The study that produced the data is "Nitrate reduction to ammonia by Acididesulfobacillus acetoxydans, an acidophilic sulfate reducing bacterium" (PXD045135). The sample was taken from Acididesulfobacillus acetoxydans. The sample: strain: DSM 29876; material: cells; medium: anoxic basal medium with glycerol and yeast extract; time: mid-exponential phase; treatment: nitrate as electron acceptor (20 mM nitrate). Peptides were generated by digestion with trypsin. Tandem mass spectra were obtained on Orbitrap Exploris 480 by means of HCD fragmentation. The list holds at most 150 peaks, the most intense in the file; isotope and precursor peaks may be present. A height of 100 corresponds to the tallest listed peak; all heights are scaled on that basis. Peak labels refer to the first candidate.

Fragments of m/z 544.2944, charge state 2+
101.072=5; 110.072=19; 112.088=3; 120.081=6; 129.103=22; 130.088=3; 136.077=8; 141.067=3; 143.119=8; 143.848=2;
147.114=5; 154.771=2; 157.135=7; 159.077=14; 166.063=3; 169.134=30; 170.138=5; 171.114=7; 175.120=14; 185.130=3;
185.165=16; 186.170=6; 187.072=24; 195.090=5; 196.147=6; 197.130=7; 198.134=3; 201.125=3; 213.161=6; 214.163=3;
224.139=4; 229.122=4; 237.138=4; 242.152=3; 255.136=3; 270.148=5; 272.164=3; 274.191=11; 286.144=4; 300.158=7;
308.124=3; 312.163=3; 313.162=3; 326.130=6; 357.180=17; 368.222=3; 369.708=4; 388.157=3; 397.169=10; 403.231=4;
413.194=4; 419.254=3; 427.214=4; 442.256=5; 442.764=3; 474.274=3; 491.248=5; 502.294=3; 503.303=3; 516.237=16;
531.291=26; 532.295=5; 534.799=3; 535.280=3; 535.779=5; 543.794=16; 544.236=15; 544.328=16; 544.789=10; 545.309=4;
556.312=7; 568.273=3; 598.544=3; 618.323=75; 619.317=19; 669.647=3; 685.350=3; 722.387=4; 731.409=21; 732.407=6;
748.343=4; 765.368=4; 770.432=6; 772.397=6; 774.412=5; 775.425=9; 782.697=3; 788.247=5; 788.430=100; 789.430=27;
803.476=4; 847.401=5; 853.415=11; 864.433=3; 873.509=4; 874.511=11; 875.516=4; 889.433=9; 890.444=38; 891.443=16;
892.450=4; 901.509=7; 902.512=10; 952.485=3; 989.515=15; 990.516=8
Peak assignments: {"112.088": "imm(R-NH3)", "143.119": "int(LG-CO)", "157.135": "int(AL-CO)", "159.077": "a2", "171.114": "int(LG)", "175.120": "y1", "185.130": "int(AL)", "187.072": "b2", "201.125": "int(LS)", "229.122": "int(EV)", "242.152": "int(ALG)", "272.164": "a3", "274.191": "y2", "300.158": "b3", "357.180": "b4", "403.231": "y3", "442.256": "y9-H2O 2+", "474.274": "y4", "531.291": "y5", "532.295": "y5 isotope", "535.779": "precursor-NH3 2+", "618.323": "y6", "685.350": "b8", "731.409": "y7", "732.407": "y7 isotope", "788.430": "y8", "789.430": "y8 isotope", "901.509": "y9"}
Sequence: DALGLSGAEVR
Conf.: firm
Competing matches: none
Modified residues: none
Elemental formula: C45H78N14O17
Monoisotopic mass: 1086.5669 Da
Cleavages seen: 9 of 10
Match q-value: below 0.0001
Protein match: Type II secretion system protein E (DEACI_1506, A0A8S0VX44)
Position in protein: 422-432
Stretches of unproven order: D1-A2